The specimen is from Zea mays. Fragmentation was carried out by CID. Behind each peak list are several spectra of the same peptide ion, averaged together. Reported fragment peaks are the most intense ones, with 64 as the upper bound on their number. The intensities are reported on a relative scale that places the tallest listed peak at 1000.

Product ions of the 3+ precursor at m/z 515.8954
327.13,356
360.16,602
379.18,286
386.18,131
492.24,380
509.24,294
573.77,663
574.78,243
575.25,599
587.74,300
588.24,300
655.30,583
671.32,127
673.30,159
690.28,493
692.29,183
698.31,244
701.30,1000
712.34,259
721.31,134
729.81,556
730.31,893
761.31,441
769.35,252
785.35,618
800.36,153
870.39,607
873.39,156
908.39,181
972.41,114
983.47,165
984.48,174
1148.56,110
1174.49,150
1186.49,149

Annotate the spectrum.
360.16 = y3, 509.24 = b6, 575.25 = y5, 587.74 = y10^2, 588.24 = y10^2 iso1, 690.28 = y6, 692.29 = y13-18^2, 701.30 = y13^2, 721.31 = y14-17^2, 729.81 = y14^2, 730.31 = y14^2 iso1, 761.31 = y7, 785.35 = b8, 908.39 = y8, 1174.49 = y10, 1186.49 = b12

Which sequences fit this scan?
SGGGIHEFADSQFGH, very strong, 99%